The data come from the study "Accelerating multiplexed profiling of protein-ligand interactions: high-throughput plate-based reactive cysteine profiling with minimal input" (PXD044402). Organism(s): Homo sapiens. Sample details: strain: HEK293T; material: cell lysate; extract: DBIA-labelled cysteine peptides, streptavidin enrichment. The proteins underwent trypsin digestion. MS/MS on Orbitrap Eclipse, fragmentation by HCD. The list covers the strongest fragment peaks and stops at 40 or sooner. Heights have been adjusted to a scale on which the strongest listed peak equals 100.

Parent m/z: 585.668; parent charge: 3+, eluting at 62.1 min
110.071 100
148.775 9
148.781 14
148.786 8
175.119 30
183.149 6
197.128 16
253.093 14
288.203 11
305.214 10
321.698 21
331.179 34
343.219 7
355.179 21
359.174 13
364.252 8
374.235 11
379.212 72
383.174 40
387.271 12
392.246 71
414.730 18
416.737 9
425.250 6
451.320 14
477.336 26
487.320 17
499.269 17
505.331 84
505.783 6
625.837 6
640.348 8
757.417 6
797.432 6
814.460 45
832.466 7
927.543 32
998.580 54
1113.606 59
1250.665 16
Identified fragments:
ion	m/z
y1+ +K[+304.2071]	451.320
y4+ +M[+15.9949]LC	814.460
y5+ +L	927.543
y6+ +W	1113.606
y7+ +H	1250.665
y7++	625.837
b2+ +[+304.2071]-LS	505.331
b3++ +H	321.698
b4++ +W	414.730
y4-NH3+	797.432
b2-H2O+	487.320
a2+	477.336
Imm-H	110.071
cleaved tag	305.214
Assignment: [+304.2071]-LSHWLM[+15.9949]LCK[+304.2071] (prob. 40%); [+304.2071]-SLHWLM[+15.9949]LCK[+304.2071] (prob. 10%)